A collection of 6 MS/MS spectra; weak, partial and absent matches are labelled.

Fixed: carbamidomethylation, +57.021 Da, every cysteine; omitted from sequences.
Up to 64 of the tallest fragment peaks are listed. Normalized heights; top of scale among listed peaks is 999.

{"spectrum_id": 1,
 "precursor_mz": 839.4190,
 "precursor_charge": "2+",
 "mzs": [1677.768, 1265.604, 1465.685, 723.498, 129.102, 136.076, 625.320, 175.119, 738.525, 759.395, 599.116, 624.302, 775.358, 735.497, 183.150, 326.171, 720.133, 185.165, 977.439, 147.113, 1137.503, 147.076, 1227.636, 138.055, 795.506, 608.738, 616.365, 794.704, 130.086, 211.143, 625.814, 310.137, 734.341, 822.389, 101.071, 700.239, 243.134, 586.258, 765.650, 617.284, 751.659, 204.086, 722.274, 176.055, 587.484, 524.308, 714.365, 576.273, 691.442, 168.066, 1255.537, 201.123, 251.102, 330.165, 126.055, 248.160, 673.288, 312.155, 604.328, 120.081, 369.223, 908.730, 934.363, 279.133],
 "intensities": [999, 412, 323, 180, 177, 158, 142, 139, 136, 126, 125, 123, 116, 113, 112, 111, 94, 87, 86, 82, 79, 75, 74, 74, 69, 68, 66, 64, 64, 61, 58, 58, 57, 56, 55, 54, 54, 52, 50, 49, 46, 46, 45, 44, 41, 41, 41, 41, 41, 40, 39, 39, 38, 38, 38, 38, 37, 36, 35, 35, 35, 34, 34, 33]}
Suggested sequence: LVPLDYGEDDKNATK - highly likely
Monoisotopic mass: 1676.8257 Da | Cleavages seen: 5 of 14 | Source protein: RNA-binding protein 25 (RBM25, P49756)
Peaks accounted for: 129.10 y1-H2O | 130.09 y1-NH3 | 136.08 immonium Y | 147.11 y1 | 185.17 a2 | 248.16 y2 | 977.44 y9 | 1255.54 y11 | 1465.69 y13

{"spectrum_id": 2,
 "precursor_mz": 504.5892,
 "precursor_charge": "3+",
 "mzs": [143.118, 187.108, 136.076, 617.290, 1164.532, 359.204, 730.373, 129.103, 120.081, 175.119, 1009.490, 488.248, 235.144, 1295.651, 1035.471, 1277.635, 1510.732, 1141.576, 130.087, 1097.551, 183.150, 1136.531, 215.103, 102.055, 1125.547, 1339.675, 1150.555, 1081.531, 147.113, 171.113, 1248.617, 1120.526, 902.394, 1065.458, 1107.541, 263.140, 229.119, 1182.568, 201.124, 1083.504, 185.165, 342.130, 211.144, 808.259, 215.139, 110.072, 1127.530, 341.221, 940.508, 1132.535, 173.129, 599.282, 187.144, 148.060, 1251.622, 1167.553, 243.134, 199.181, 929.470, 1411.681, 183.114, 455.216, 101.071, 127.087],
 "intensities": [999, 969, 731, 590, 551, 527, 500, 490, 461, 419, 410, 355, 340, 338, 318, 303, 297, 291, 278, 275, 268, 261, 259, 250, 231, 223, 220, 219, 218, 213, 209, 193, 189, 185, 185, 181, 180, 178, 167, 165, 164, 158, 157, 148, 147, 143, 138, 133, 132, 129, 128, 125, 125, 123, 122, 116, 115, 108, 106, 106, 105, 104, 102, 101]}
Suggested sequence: DVIDEPIIEEPSR - almost certain
Monoisotopic mass: 1510.7515 Da | Cleavages seen: 7 of 12 | Source protein: Double-strand-break repair protein rad21 homolog (RAD21, O60216)
Peaks accounted for: 102.06 immonium E | 175.12 y1 | 187.11 a2 | 215.10 b2 | 342.13 internal DEP | 359.20 y3 | 455.22 internal IDEP | 488.25 y4 | 599.28 y5-H2O | 617.29 y5 | 730.37 y6 | 940.51 y8 | 1167.55 y10-NH3

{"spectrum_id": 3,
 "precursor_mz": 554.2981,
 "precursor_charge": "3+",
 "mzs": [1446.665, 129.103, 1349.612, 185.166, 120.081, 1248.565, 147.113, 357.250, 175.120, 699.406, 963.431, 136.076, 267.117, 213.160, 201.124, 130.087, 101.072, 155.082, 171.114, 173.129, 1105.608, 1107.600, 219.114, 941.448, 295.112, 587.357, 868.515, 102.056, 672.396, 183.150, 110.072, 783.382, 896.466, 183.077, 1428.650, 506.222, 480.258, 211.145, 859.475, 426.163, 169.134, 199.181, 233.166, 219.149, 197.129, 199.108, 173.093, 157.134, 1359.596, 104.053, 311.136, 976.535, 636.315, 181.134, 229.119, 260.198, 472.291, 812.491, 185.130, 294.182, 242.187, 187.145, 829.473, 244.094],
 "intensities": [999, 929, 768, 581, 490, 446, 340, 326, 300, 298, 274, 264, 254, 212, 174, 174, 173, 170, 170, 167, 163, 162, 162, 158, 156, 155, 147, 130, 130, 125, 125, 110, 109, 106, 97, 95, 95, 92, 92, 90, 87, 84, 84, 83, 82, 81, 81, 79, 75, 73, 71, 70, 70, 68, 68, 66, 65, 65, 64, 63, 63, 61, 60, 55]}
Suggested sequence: EAQDIKFTEEIPLK - highly likely
Monoisotopic mass: 1659.8720 Da | Cleavages seen: 5 of 13 | Source protein: Insulin-like growth factor 2 mRNA-binding protein 3 (IGF2BP3, O00425)
Peaks accounted for: 101.07 immonium Q | 102.06 a1 | 120.08 immonium F | 129.10 y1-H2O | 130.09 y1-NH3 | 147.11 y1 | 173.09 a2 | 183.08 b2-H2O | 242.19 y2-H2O | 260.20 y2 | 311.14 b3-H2O | 357.25 y3 | 426.16 b4-H2O | 480.26 y8-NH3++ | 829.47 y7 | 976.54 y8

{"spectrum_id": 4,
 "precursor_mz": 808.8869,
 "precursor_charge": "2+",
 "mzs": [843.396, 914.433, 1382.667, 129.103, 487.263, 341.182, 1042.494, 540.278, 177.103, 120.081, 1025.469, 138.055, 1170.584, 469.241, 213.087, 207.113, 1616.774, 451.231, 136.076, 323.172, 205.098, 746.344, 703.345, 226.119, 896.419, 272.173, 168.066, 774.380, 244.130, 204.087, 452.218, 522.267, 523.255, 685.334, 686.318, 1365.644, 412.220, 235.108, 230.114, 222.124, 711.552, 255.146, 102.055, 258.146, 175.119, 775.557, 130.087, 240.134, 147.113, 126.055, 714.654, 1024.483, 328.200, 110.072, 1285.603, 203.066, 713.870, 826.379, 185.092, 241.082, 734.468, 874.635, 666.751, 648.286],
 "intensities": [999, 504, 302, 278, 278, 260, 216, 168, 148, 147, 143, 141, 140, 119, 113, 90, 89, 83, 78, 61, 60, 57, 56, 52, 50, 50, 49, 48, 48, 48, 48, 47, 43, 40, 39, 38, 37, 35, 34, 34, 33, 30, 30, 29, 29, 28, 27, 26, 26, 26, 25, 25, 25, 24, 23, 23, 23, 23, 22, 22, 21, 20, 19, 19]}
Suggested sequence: YAPDKQAPGSDSQPR - almost certain
Monoisotopic mass: 1615.7590 Da | Cleavages seen: 9 of 14 | Source protein: Sphingomyelin phosphodiesterase 4 (SMPD4, Q9NXE4)
Peaks accounted for: 136.08 immonium Y | 175.12 y1 | 185.09 internal PD-CO | 203.07 internal SD | 207.11 a2 | 213.09 internal PD | 226.12 internal QP | 235.11 b2 | 244.13 internal DK | 255.15 y2-NH3 | 272.17 y2 | 328.20 internal KQA | 341.18 internal PDK | 412.22 internal APDK | 469.24 internal PDKQ | 487.26 y4 | 540.28 internal PDKQA | 685.33 b6-H2O | 686.32 b6-NH3 | 703.35 b6 | 746.34 y7 | 774.38 b7 | 843.40 y8 | 896.42 y9-H2O | 914.43 y9 | 1024.48 y10-H2O | 1025.47 y10-NH3 | 1042.49 y10 | 1170.58 y11 | 1365.64 y13-NH3 | 1382.67 y13 | 1616.77 p

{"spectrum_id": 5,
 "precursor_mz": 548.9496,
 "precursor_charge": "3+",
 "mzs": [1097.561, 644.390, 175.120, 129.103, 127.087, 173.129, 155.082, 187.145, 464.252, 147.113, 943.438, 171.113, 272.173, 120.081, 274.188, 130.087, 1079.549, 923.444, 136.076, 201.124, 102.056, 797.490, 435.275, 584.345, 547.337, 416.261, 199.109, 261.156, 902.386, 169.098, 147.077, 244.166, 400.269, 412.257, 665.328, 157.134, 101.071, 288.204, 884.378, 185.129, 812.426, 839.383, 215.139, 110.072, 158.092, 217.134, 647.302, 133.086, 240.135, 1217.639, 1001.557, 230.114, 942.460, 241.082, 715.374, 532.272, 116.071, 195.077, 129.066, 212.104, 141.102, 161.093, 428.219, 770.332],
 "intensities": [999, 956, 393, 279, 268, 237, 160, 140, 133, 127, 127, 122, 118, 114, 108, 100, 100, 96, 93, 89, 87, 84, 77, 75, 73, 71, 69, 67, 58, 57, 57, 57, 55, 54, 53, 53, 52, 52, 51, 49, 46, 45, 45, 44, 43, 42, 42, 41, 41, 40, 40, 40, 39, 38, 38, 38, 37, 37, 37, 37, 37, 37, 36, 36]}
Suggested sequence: ASGTYAGPPTSALPAQR - about even
Peaks accounted for: 101.07 immonium Q | 136.08 immonium Y | 158.09 y1-NH3 | 175.12 y1 | 584.35 y5 | 715.37 y14++

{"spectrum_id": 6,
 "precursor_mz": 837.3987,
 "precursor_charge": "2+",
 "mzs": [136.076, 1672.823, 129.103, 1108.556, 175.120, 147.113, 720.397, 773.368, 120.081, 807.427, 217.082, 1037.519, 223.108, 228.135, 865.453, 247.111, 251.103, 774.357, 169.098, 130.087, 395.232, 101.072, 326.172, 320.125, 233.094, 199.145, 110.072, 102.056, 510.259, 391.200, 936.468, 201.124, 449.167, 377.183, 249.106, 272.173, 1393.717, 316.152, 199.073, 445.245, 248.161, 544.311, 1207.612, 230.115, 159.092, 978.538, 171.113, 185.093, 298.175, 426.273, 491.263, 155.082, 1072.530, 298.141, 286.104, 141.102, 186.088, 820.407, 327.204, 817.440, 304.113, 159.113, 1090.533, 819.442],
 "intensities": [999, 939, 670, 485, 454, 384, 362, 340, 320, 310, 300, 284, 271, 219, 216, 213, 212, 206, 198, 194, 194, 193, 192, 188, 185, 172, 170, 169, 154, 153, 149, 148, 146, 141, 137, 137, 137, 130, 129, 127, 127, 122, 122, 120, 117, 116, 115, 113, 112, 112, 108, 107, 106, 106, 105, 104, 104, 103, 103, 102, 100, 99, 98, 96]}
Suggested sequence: YSSEVATESPLDFTK - almost certain
Monoisotopic mass: 1672.7832 Da | Cleavages seen: 11 of 14 | Source protein: Nucleolar complex protein 3 homolog (NOC3L, Q8WTT2)
Peaks accounted for: 102.06 immonium E | 120.08 immonium F | 129.10 y1-H2O | 130.09 y1-NH3 | 136.08 immonium Y | 147.11 y1 | 223.11 a2 | 233.09 b2-H2O | 248.16 y2 | 251.10 b2 | 286.10 internal SSE-H2O | 298.14 internal SEV-H2O | 298.18 internal SPL | 304.11 internal SSE | 316.15 internal SEV | 320.13 b3-H2O | 326.17 internal PLD | 395.23 y3 | 449.17 b4-H2O | 510.26 y4 | 720.40 y6 | 807.43 y7 | 936.47 y8 | 1037.52 y9 | 1090.53 y10-H2O | 1108.56 y10 | 1207.61 y11

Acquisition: Sample from Homo sapiens. Cleaved with trypsin. Measured on Q Exactive. Processing: isotope clusters collapsed and converted to charge 1; other peaks left as measured.